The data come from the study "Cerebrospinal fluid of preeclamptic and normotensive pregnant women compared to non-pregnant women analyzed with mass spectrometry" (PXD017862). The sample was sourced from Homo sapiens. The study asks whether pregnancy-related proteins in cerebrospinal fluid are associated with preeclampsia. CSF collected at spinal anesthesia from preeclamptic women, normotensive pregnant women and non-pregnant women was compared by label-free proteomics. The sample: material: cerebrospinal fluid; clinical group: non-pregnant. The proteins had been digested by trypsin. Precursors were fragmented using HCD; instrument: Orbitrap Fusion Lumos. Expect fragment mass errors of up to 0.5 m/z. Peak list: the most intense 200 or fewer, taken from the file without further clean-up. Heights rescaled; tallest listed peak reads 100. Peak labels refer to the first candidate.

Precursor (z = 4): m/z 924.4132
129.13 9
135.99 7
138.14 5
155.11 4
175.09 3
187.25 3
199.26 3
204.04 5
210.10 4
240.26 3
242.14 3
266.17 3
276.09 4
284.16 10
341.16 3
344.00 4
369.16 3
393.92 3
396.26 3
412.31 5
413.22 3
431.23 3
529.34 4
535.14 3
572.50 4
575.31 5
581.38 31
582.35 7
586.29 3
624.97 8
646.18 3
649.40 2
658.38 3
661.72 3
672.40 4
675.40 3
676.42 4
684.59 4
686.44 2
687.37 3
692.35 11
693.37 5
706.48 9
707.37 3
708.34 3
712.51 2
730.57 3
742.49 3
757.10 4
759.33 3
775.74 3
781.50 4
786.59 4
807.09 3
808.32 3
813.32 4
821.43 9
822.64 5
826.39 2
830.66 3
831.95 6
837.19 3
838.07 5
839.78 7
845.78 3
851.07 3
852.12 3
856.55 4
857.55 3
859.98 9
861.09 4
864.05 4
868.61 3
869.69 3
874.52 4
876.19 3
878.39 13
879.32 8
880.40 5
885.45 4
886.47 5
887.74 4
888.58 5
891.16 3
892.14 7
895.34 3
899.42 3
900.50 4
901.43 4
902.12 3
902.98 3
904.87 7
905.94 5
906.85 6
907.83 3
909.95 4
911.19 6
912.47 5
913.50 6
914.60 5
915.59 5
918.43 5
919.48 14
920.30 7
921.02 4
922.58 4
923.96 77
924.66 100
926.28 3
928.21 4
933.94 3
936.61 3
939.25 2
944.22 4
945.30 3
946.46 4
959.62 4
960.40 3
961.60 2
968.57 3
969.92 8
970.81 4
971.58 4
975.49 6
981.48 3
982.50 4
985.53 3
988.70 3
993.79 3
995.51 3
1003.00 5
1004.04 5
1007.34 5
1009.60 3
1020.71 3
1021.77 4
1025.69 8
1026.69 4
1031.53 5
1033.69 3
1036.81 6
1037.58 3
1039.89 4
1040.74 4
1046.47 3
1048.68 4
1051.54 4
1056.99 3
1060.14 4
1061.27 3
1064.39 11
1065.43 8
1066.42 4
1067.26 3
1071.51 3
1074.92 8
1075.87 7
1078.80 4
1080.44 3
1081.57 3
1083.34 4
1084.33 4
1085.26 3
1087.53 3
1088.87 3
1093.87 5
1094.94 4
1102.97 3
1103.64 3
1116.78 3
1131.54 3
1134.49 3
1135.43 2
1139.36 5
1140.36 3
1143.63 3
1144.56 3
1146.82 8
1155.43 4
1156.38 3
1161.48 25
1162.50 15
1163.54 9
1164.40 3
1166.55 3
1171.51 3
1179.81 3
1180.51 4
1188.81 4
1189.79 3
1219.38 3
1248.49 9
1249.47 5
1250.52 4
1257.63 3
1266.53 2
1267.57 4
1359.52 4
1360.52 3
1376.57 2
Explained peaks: 175.09 is y1 +R | 276.09 is y2 +T | 649.40 is y5 +NC[+57.0215]V | 821.43 is y7 +DG | 878.39 is y8 +G | 1007.34 is y9 +E | 1064.39 is y10 +G | 1161.48 is y11 +P | 581.38 is y11++ | 1248.49 is y12 +S | 1376.57 is y13 +Q | 868.61 is y16++ +TEE | 529.34 is b5 | 692.35 is b6 +Y | 975.49 is b9 +PGE | 1266.53 is b11 +QY | 1046.47 is y10-H2O | 284.16 is b3-H2O | 135.99 is Imm-Y | 693.37 is b6 M+1 | 879.32 is y8 M+1 | 1065.43 is y10 M+1 | 1162.50 is y11 M+1 | 1249.47 is y12 M+1
Candidates, best first:
- ADDKVYPGEQYTYMLLATEEQSPGEGDGNC[+57.0215]VTR with an M+1 precursor (85%)
Modified residues: carbamidomethylation on C30 | Matched intensity: 19% | Protein match: Ceruloplasmin (CP, P00450) | Organism: Homo sapiens | Measured neutral mass: 3693.624 Da (M+1 peak) | Residues the ladder does not order: A1-V5, P7-E9, Q10-Y11, T12-A17, T18-E20, D27-G28, N29-V31